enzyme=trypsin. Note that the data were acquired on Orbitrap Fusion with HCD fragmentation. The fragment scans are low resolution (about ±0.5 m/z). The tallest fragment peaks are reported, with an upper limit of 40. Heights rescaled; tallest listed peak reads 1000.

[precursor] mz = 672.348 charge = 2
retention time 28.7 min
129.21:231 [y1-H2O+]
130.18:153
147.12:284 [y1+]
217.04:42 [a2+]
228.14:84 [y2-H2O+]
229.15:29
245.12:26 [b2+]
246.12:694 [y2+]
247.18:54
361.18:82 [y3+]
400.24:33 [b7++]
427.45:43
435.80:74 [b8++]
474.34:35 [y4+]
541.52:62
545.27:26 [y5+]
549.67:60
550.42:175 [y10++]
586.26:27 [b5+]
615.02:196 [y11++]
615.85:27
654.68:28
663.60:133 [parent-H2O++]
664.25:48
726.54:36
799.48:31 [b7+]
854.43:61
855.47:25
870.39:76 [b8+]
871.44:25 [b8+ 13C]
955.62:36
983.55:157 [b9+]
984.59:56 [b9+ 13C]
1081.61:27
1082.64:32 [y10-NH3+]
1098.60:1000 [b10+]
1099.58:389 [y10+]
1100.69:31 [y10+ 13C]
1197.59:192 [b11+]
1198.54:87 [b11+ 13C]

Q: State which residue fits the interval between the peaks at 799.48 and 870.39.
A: It works out to 70.91, which fits alanine (A) (residue mass 71.04).

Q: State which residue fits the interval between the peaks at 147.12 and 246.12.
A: A difference of 99.00 is observed; it matches valine (V), residue mass 99.07.

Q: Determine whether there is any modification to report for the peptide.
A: Modifications to report: none.

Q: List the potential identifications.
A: DEQGRVNALDVK (secure, 99%)

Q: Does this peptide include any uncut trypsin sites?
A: 1 in total, after R5.